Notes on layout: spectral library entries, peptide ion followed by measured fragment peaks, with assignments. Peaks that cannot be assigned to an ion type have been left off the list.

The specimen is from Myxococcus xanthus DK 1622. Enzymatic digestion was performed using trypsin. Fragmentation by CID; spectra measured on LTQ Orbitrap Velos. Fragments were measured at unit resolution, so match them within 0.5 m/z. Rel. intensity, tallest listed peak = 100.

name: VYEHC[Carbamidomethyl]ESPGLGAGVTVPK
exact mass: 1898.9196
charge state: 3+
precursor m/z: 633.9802
244.26,12 y2
444.42,13 y4
498.27,38 y11^2
530.37,9 b9^2
543.27,14 y5
586.86,76 b10^2
606.52,21 y13^2 or b11-H2O^2
615.32,100 b11^2
650.82,18 b12^2
671.37,27 y7
728.50,94 y8
729.43,21 y8 13C
779.61,11 b15^2
818.44,13 b6
829.28,30 b16^2
905.39,21 b7
906.30,11 b7 13C
1059.55,7 b9
$$$$
Probability: 99%

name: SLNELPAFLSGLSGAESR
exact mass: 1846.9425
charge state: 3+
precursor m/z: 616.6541
391.23,29 y3
462.34,30 y4
519.31,100 y5
557.35,68 b5
646.50,49 y13^2
665.48,52 b13^2
694.14,26 b14^2 or y14-H2O^2
767.57,21 y15^2
776.62,56 y8
793.99,20 b16^2
$$$$
Probability: 99%

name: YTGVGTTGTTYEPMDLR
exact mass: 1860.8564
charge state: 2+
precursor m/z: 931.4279
288.21,17 y2
393.38,10 a4
421.18,7 b4
478.39,5 b5
561.44,10 b6-H2O
579.28,5 b6
631.38,100 y5
632.40,25 y5 13C
642.55,5 y11^2
662.39,11 b7-H2O
680.35,7 b7
760.44,32 y6
761.45,13 y6 13C
790.49,11 y15-H2O^2
799.64,30 y15^2
820.47,11 b9-H2O
838.45,6 b9
850.15,5 y16^2
1024.63,29 y8
1025.52,14 y8 13C
1084.63,13 b11-H2O
1085.56,5 b11-H2O 13C
1125.75,17 y9
1126.63,8 y9 13C
1182.66,42 y10
1183.60,28 y10 13C
1213.66,27 b12-H2O
1214.77,17 b12-H2O 13C
1231.61,22 b12
1232.75,13 b12 13C
1283.71,27 y11
1284.64,25 y11 13C
1384.78,7 y12
1385.91,8 y12 13C
1441.81,31 y13
1442.89,33 y13 13C
1556.67,7 b15-H2O
1574.80,11 b15
1575.89,10 b15 13C
$$$$
Probability: 99%

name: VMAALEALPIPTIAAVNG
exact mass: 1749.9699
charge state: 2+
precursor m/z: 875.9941
526.46,7 y6-H2O
544.29,41 y6
686.41,21 b7
725.48,7 y8-NH3
742.45,25 y8
799.67,62 b8
855.61,8 y9
952.64,100 y10
1009.65,30 b10
1065.83,23 y11
1136.70,8 y12
1320.83,14 b13
$$$$
Probability: 99%

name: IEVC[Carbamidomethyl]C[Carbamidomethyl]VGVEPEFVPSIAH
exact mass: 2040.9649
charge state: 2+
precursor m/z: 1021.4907
524.23,69 y5
525.29,31 y5 13C
623.43,22 y6
662.34,14 b5
761.26,27 b6
790.42,10 a7
818.27,14 b7
917.46,51 b8
996.55,100 y9
1046.45,21 b9
1125.53,72 y10
1281.66,44 y12
1518.68,27 b13
$$$$
Probability: 99%

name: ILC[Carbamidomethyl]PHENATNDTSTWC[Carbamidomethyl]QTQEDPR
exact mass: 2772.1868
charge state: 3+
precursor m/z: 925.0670
272.14,47 y2
387.43,14 b3 or y3
516.30,15 y4
633.38,21 b11^2
644.34,33 y5
727.54,14 b13^2
745.43,36 y6
746.51,20 y6 13C
764.42,39 y19^3
861.91,27 b15-H2O^2
873.52,25 y7
874.48,16 y7 13C
907.53,63 a8
1015.09,13 b17^2
1033.53,100 y8
1034.61,45 y8 13C
1194.34,39 y20^2 or b20^2
1219.64,26 y9
1320.71,11 y10
1366.66,16 b12
1367.77,13 b12 13C
1407.77,13 y11
1740.93,10 b15
1742.04,10 b15 13C
$$$$
Probability: 99%